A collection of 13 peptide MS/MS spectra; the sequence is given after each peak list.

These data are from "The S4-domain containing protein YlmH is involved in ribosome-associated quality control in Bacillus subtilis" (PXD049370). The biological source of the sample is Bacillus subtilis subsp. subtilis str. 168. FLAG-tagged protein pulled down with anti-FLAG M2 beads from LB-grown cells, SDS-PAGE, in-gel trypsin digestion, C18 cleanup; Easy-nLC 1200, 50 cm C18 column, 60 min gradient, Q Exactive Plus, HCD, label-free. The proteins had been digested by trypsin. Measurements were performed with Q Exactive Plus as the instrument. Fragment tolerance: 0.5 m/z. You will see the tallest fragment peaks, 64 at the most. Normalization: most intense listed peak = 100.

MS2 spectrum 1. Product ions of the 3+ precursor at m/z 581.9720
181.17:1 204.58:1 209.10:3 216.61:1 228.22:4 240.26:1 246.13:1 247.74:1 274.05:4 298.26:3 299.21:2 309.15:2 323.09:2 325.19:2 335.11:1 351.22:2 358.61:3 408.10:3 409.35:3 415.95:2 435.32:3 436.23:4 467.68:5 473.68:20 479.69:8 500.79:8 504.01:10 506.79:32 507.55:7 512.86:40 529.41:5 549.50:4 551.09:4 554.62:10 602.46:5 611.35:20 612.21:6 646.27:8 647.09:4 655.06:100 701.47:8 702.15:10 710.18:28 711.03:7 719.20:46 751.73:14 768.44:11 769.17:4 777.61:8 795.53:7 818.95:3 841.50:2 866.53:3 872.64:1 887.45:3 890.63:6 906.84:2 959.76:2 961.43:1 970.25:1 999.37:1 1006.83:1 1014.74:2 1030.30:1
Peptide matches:
#1 [-17.0265]-QPVQSNTTNFDILKR, high, 99%
Source protein: Cell cycle protein GpsB (gpsB, P0CI74)
Location: 69-83
What each peak is: 529.41 -> y4, 504.01 -> y8^2+, 554.62 -> y9^2+, 611.35 -> y10^2+, 655.06 -> y11^2+, 719.20 -> y12^2+, 479.69 -> y12^3+, 768.44 -> y13^2+, 512.86 -> y13^3+, 209.10 -> b2, 436.23 -> b4, 473.68 -> y12-H2O^3+, 506.79 -> y13-H2O^3+, 646.27 -> y11-H2O^2+ or y11-NH3^2+

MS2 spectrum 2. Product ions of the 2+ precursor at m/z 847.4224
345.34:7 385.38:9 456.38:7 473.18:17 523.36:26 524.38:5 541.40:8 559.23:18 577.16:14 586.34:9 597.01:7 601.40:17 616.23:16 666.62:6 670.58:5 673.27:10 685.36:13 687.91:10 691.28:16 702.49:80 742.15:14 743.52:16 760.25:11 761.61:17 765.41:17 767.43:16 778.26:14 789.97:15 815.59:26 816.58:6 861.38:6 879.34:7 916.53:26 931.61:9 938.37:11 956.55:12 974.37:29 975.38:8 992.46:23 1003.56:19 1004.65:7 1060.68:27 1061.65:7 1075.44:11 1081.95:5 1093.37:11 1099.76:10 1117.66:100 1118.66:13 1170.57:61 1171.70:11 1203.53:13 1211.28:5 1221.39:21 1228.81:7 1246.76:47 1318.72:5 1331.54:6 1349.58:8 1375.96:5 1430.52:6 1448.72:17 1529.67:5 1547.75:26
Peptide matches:
#1 DGFGAEGGSTITQQVVK, high, 99%
Source protein: Penicillin-binding protein 1A/1B (ponA, P39793)
Location: 140-156
What each peak is: 345.34 -> y3, 601.40 -> y5, 702.49 -> y6, 815.59 -> y7, 916.53 -> y8, 1003.56 -> y9, 1060.68 -> y10, 1117.66 -> y11, 1246.76 -> y12, 687.91 -> y14^2+, 761.61 -> y15^2+, 789.97 -> y16^2+, 577.16 -> b6, 691.28 -> b8, 778.26 -> b9, 879.34 -> b10, 992.46 -> b11, 1093.37 -> b12, 1349.58 -> b14, 1448.72 -> b15, 1547.75 -> b16, 456.38 -> y4-NH3, 685.36 -> y6-NH3, 1228.81 -> y12-H2O, 559.23 -> b6-H2O, 616.23 -> b7-H2O, 673.27 -> b8-H2O, 760.25 -> b9-H2O, 861.38 -> b10-H2O, 974.37 -> b11-H2O, 1075.44 -> b12-H2O, 1203.53 -> b13-H2O, 1331.54 -> b14-H2O, 1529.67 -> b16-H2O, 816.58 -> y7 M+1, 975.38 -> b11-H2O M+1, 1004.65 -> y9 M+1, 1061.65 -> y10 M+1, 1118.66 -> y11 M+1

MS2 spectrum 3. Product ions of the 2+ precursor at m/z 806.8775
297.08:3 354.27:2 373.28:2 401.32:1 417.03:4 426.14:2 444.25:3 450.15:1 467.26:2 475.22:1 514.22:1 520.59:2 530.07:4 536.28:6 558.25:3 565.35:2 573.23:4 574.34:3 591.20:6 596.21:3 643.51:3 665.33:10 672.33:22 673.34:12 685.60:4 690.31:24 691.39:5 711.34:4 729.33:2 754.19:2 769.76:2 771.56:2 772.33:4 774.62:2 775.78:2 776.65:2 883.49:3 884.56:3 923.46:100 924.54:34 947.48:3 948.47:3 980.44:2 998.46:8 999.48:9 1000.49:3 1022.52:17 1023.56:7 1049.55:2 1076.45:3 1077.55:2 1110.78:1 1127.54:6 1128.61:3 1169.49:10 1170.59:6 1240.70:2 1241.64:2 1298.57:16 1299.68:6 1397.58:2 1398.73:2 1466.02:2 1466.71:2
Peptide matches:
#1 NTVEFVPNFDDTSK, high, 99%
Source protein: DNA topoisomerase 4 subunit A (parC, Q45066)
Location: 140-153
What each peak is: 923.46 -> y8, 1022.52 -> y9, 1169.49 -> y10, 1298.57 -> y11, 1397.58 -> y12, 444.25 -> b4, 591.20 -> b5, 690.31 -> b6, 297.08 -> b3-H2O, 426.14 -> b4-H2O, 573.23 -> b5-H2O, 672.33 -> b6-H2O, 883.49 -> b8-H2O, 691.39 -> b6 M+1, 924.54 -> y8 M+1, 1023.56 -> y9 M+1, 1170.59 -> y10 M+1, 1299.68 -> y11 M+1, 1398.73 -> y12 M+1

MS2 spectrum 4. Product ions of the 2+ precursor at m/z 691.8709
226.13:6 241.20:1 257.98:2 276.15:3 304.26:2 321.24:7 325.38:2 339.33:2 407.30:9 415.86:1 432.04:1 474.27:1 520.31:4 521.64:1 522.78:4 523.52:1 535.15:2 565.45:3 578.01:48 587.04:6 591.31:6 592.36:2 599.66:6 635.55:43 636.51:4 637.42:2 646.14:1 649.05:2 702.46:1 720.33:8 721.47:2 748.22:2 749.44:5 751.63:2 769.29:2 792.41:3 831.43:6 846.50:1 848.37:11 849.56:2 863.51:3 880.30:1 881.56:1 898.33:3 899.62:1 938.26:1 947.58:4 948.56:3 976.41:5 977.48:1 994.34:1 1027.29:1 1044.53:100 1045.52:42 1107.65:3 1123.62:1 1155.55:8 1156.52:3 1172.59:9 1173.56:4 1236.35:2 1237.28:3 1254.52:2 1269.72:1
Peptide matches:
#1 LPQPVQEAIMEK, high, 99%
Source protein: Nucleoid occlusion protein (noc, P37524)
Location: 170-181
What each peak is: 276.15 -> y2, 407.30 -> y3, 520.31 -> y4, 591.31 -> y5, 720.33 -> y6, 848.37 -> y7, 947.58 -> y8, 1044.53 -> y9, 522.78 -> y9^2+, 1172.59 -> y10, 587.04 -> y10^2+, 635.55 -> y11^2+, 339.33 -> b3, 792.41 -> b7, 863.51 -> b8, 976.41 -> b9, 1107.65 -> b10, 831.43 -> y7-NH3, 1155.55 -> y10-NH3, 578.01 -> y10-H2O^2+, 321.24 -> b3-H2O, 592.36 -> y5 M+1, 721.47 -> y6 M+1, 849.56 -> y7 M+1, 977.48 -> b9 M+1, 1045.52 -> y9 M+1, 1156.52 -> y10-NH3 M+1, 1173.56 -> y10 M+1

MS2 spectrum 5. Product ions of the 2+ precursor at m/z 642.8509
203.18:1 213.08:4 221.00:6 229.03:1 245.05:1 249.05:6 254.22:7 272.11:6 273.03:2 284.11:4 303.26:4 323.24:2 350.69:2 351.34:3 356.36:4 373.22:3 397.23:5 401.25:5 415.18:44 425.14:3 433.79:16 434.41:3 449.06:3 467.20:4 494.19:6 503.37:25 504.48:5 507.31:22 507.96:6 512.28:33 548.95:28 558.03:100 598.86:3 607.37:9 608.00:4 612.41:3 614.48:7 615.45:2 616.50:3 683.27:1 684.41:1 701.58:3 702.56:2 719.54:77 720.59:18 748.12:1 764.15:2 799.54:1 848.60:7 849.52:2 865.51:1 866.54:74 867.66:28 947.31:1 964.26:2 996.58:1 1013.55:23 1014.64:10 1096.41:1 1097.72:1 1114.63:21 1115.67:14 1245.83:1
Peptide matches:
#1 AVTFFSESLKR, high, 99%
Source protein: Methyl-accepting chemotaxis protein McpB (mcpB, P39215)
Location: 73-83
What each peak is: 303.26 -> y2, 503.37 -> y4, 719.54 -> y6, 866.54 -> y7, 433.79 -> y7^2+, 1013.55 -> y8, 507.31 -> y8^2+, 1114.63 -> y9, 558.03 -> y9^2+, 607.37 -> y10^2+, 272.11 -> b3, 614.48 -> y5-H2O, 848.60 -> y7-H2O, 548.95 -> y9-H2O^2+, 254.22 -> b3-H2O, 401.25 -> b4-H2O, 504.48 -> y4 M+1, 720.59 -> y6 M+1, 867.66 -> y7 M+1, 1014.64 -> y8 M+1, 1115.67 -> y9 M+1

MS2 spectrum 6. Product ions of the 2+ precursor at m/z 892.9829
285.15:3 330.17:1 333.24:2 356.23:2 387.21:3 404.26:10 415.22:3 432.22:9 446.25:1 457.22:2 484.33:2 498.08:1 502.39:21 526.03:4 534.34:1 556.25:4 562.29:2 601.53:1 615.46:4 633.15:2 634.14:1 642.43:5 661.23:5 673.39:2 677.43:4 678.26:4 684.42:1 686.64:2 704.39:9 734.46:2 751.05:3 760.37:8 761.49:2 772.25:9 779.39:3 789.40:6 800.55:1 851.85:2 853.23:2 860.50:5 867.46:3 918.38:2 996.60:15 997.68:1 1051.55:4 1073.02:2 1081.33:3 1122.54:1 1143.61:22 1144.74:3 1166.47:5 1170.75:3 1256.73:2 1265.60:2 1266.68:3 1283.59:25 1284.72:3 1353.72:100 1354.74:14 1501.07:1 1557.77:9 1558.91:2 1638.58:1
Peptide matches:
#1 VQGFPIFVPNALPEEK, high, 98%
Source protein: 23S rRNA (uracil-C(5))-methyltransferase RlmCD (rlmCD, O31503)
Location: 30-45
What each peak is: 502.39 -> y4, 615.46 -> y5, 996.60 -> y9, 1143.61 -> y10, 1353.72 -> y12, 677.43 -> y12^2+, 751.05 -> y13^2+, 1557.77 -> y14, 779.39 -> y14^2+, 285.15 -> b3, 432.22 -> b4, 642.43 -> b6, 789.40 -> b7, 1170.75 -> b11, 1283.59 -> b12, 387.21 -> y3-H2O, 484.33 -> y4-H2O, 415.22 -> b4-NH3, 772.25 -> b7-NH3, 1266.68 -> b12-NH3, 404.26 -> a4, 860.50 -> a8, 997.68 -> y9 M+1, 1144.74 -> y10 M+1, 1284.72 -> b12 M+1, 1354.74 -> y12 M+1, 1558.91 -> y14 M+1

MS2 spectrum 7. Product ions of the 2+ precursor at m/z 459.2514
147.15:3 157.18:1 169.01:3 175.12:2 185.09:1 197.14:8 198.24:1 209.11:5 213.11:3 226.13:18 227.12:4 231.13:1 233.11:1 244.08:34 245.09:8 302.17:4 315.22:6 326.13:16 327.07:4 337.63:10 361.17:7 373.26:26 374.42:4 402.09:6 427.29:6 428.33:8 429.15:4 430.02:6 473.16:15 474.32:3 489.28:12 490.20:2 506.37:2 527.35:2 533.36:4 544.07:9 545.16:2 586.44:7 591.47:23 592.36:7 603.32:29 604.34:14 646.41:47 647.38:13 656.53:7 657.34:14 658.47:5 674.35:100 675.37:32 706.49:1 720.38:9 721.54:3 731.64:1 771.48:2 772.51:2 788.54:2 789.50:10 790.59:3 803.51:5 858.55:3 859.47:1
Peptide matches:
#1 RGFQNAPK, high, 99%
Source protein: Ribonuclease R (rnr, O32231)
Location: 765-772
What each peak is: 147.15 -> y1, 244.08 -> y2, 315.22 -> y3, 361.17 -> b3, 489.28 -> b4, 603.32 -> b5, 674.35 -> b6, 337.63 -> b6^2+, 771.48 -> b7, 226.13 -> y2-H2O, 197.14 -> b2-NH3, 657.34 -> b6-NH3, 490.20 -> b4 M+1, 604.34 -> b5 M+1, 658.47 -> b6-NH3 M+1, 675.37 -> b6 M+1

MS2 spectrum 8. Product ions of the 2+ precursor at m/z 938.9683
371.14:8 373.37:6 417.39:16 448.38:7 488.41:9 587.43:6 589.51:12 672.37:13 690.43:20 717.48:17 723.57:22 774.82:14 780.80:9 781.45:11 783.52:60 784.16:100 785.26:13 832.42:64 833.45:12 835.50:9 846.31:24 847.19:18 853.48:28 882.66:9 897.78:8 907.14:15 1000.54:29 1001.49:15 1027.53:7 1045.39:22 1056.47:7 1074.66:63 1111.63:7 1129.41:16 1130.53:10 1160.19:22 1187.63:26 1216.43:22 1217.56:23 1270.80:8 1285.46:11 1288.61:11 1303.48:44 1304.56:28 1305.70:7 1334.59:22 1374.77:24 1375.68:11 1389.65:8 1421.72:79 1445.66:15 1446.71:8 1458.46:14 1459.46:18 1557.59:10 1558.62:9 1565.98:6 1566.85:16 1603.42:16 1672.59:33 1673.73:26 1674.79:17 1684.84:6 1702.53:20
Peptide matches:
#1 GIDGISM[+15.9949]IELDQTDVVR, high, 99%
Source protein: PhoH-like protein (phoH, P46343)
Location: 288-304
What each peak is: 373.37 -> y3, 488.41 -> y4, 589.51 -> y5, 717.48 -> y6, 832.42 -> y7, 1074.66 -> y9, 1187.63 -> y10, 1334.59 -> y11, 1421.72 -> y12, 690.43 -> b7, 1045.39 -> b10, 1288.61 -> b12, 1389.65 -> b13, 1056.47 -> y9-H2O, 672.37 -> b7-H2O, 1027.53 -> b10-H2O, 1684.84 -> b16-H2O, 833.45 -> y7 M+1

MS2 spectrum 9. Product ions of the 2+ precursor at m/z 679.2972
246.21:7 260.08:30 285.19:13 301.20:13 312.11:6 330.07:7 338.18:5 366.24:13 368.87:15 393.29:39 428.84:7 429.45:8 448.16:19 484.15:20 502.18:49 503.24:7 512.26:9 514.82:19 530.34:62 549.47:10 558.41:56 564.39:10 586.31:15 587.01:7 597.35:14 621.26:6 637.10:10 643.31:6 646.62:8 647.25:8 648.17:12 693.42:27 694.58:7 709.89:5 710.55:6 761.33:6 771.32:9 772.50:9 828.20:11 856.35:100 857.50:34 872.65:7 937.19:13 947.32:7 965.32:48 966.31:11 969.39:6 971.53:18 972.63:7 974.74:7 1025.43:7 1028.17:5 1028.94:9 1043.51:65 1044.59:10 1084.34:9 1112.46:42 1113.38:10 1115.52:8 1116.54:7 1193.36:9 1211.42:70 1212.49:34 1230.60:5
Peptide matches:
#1 [-17.0265]-QMSGDYYHFVK, high, 99%
Source protein: Phosphoserine phosphatase RsbU (rsbU, P40399)
Location: 133-143
What each peak is: 246.21 -> y2, 393.29 -> y3, 530.34 -> y4, 693.42 -> y5, 856.35 -> y6, 428.84 -> y6^2+, 971.53 -> y7, 514.82 -> y8^2+, 1115.52 -> y9, 558.41 -> y9^2+, 330.07 -> b3, 502.18 -> b5, 828.20 -> b7, 965.32 -> b8, 1112.46 -> b9, 1211.42 -> b10, 512.26 -> y4-H2O, 549.47 -> y9-H2O^2+, 312.11 -> b3-H2O, 484.15 -> b5-H2O, 647.25 -> b6-H2O, 648.17 -> b6-NH3, 947.32 -> b8-H2O, 503.24 -> b5 M+1, 694.58 -> y5 M+1, 857.50 -> y6 M+1, 966.31 -> b8 M+1, 972.63 -> y7 M+1, 1113.38 -> b9 M+1, 1116.54 -> y9 M+1, 1212.49 -> b10 M+1

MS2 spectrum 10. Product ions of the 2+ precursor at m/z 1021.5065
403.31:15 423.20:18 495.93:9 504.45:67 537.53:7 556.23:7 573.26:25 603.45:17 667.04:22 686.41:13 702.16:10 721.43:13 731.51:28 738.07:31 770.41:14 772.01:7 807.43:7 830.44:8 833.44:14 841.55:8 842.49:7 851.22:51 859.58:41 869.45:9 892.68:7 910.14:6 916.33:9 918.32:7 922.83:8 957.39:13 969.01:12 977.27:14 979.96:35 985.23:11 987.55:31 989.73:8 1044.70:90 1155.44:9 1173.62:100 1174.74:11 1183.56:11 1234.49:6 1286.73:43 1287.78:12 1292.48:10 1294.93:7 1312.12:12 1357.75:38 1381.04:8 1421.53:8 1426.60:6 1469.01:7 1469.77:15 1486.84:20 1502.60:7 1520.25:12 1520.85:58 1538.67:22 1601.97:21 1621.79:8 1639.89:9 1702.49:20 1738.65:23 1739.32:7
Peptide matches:
#1 EPTLDEALEGQQQVTVER, high, 99%
Source protein: DEAD-box ATP-dependent RNA helicase CshA (cshA, P96614)
Location: 369-386
What each peak is: 403.31 -> y3, 504.45 -> y4, 603.45 -> y5, 731.51 -> y6, 859.58 -> y7, 987.55 -> y8, 1044.70 -> y9, 1173.62 -> y10, 1286.73 -> y11, 1357.75 -> y12, 1486.84 -> y13, 1601.97 -> y14, 957.39 -> y17^2+, 556.23 -> b5, 869.45 -> b8, 1183.56 -> b11, 1538.67 -> b14, 1639.89 -> b15, 1469.77 -> y13-NH3, 423.20 -> b4-H2O, 1520.85 -> b14-H2O, 1621.79 -> b15-H2O, 841.55 -> a8 or y7-H2O, 1174.74 -> y10 M+1, 1287.78 -> y11 M+1

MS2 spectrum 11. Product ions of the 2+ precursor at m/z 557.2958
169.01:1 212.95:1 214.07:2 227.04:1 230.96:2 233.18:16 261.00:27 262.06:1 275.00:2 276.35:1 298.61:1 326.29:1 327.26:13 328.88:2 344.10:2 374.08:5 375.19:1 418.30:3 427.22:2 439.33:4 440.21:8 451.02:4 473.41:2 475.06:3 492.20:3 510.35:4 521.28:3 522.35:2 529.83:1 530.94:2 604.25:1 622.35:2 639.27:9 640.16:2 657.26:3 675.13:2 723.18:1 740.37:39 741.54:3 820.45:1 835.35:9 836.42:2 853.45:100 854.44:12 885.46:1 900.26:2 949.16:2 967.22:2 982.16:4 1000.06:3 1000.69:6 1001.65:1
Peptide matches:
#1 IFLTEAYEK, high, 99%
Source protein: Tyrosine recombinase XerC (xerC, P39776)
Location: 58-66
What each peak is: 439.33 -> y3, 510.35 -> y4, 639.27 -> y5, 740.37 -> y6, 853.45 -> y7, 427.22 -> y7^2+, 261.00 -> b2, 374.08 -> b3, 492.20 -> y4-H2O, 835.35 -> y7-H2O, 418.30 -> y7-H2O^2+, 657.26 -> b6-H2O, 233.18 -> a2, 375.19 -> b3 M+1, 640.16 -> y5 M+1, 741.54 -> y6 M+1, 854.44 -> y7 M+1

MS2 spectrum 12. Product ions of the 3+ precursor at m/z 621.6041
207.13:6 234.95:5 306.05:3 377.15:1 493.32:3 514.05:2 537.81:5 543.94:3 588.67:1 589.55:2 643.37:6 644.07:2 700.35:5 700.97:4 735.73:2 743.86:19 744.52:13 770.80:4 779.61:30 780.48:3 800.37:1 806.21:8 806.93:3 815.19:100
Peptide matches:
#1 SFAASNGQDFGM[+15.9949]KDTDR, fairly high, 90%
Source protein: DNA topoisomerase 4 subunit A (parC, Q45066)
Location: 522-538
What each peak is: 493.32 -> y8^2+, 643.37 -> y11^2+, 700.35 -> y12^2+, 743.86 -> y13^2+, 779.61 -> y14^2+, 815.19 -> y15^2+, 234.95 -> b2, 306.05 -> b3, 377.15 -> b4, 207.13 -> a2

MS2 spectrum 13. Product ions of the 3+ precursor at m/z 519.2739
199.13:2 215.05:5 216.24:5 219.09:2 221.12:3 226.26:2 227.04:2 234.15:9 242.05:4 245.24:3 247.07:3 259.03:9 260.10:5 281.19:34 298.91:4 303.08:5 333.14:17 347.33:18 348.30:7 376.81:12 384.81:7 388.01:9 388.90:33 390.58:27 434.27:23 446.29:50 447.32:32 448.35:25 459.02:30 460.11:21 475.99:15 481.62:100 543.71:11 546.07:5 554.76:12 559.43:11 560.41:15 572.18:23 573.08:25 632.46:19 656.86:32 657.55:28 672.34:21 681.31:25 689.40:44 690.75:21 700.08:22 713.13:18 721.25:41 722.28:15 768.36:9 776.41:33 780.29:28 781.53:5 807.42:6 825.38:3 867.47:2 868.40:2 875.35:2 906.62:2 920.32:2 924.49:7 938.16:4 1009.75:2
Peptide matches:
#1 SQHVSAAVSGIADVSK, high, 99%
Source protein: Methyl-accepting chemotaxis protein McpB (mcpB, P39215)
Location: 600-615
What each peak is: 234.15 -> y2, 333.14 -> y3, 632.46 -> y6, 689.40 -> y7, 776.41 -> y8, 388.90 -> y8^2+, 875.35 -> y9, 681.31 -> b7, 780.29 -> b8, 390.58 -> b8^2+, 867.47 -> b9, 924.49 -> b10, 554.76 -> b12^2+, 672.34 -> y7-NH3, 434.27 -> b9^2+ or b4-H2O, 868.40 -> b9 M+1